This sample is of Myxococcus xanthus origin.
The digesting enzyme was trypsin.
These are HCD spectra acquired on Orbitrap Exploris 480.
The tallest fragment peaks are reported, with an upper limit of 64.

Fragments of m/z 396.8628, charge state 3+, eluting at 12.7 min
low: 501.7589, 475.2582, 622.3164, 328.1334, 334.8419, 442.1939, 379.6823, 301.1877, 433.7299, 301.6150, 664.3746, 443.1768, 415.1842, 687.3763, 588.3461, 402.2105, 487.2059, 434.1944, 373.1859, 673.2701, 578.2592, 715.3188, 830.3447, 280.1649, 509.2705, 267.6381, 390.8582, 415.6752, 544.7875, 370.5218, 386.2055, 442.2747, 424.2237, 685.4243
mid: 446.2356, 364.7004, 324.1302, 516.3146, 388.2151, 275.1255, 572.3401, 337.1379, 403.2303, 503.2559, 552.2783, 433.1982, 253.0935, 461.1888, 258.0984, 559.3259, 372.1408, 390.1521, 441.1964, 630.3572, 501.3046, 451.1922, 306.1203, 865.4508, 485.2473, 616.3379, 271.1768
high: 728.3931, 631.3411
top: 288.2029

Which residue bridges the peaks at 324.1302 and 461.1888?
Between the peaks lies a gap of 137.0586, matching histidine (H), for which the residue mass is 137.0589.

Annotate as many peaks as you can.
y2	288.2029
y6	728.3931
y5	631.3411
y6++	364.7004
b3	324.1302
y4	516.3146
internal-HH	275.1255
b6++	337.1379
y3	403.2303
internal-DH	253.0935
b4	461.1888
internal-DHH	390.1521
internal-PDID	441.1964
b8++	451.1922
b3-H2O	306.1203
y7	865.4508
y2-NH3	271.1768
y8++	501.7589
b6-H2O++	328.1334
y8+++	334.8419
b4-H2O	443.1768
internal-DHHP	487.2059
y9+++	373.1859
b6	673.2701
prec-H2O+++	390.8582
y3-NH3	386.2055
y7-H2O++	424.2237

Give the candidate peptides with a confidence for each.
ADHHPDIDIR
Reliability: confident, 99%
Probably co-isolated: RTGSTLALSGPK/3 at m/z 396.56, with y3 301.1877, b4 402.2105, y5 501.3046, b5 503.2559, y6 572.3401, b6 616.3379, y7 685.4243, b7 687.3763